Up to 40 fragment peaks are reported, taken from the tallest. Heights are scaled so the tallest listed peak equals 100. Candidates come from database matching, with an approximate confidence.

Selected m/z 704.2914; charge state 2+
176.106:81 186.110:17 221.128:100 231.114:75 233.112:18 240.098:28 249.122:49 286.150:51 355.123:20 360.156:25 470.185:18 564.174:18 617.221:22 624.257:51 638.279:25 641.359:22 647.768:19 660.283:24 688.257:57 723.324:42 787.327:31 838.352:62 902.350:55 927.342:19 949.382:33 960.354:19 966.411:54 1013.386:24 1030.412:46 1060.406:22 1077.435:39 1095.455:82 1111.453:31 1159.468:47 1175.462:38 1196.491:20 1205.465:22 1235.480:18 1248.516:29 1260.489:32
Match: unknown
Precursor neutral mass: 1406.568 Da

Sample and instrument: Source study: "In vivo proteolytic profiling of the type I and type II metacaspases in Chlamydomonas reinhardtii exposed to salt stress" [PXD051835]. The biological source of the sample is Chlamydomonas reinhardtii. The study maps in vivo protease substrates of the two metacaspases (type I and type II) of the green alga Chlamydomonas reinhardtii under standard conditions and salt stress. Wild type and each metacaspase mutant were differentially labelled at protein N-termini, mixed 1:1, and N-terminal peptides enriched, giving four mixed samples (two mutants by two conditions). Digestion was done with trypsin. The mass spectrometer was Q Exactive HF.